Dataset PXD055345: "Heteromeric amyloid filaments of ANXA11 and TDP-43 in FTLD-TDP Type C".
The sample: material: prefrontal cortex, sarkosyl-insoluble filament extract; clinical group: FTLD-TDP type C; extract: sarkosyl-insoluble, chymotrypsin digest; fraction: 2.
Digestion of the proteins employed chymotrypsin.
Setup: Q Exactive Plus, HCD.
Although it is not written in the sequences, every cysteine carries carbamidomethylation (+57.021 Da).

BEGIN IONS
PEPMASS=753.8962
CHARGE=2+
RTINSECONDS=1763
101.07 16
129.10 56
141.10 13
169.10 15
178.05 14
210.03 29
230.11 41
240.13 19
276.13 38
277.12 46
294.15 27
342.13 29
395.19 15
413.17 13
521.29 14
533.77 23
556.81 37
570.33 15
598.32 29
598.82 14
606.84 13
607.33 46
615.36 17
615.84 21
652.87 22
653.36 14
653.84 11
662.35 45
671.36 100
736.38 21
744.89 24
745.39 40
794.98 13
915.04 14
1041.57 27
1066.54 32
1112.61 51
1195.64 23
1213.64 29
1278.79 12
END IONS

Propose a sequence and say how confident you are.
{"SDKKRPETVATQF": 0.99}

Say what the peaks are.
m/z 101.07: imm(Q)
m/z 230.11: int. TQ
m/z 276.13: y2-H2O
m/z 277.12: y2-NH3
m/z 294.15: y2
m/z 395.19: y3
m/z 521.29: b9++
m/z 556.81: b10++
m/z 598.82: b11-NH3++
m/z 607.33: b11++
m/z 615.36: b5
m/z 652.87: y11++
m/z 662.35: b12-H2O++
m/z 671.36: b12++
m/z 744.89: precursor-H2O++
m/z 745.39: precursor-NH3++
m/z 1041.57: b9
m/z 1112.61: b10
m/z 1195.64: b11-H2O

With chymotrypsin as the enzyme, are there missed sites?
Missed sites: 0.

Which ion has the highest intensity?
That's b12++ at m/z 671.36, in other words the first 12 residues (SDKKRPETVATQ), charge 2+.

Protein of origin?
Unconventional myosin-Ic (MYO1C, O00159), residues 592 to 604.

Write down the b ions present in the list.
b5, b9, b10, b11 and b12.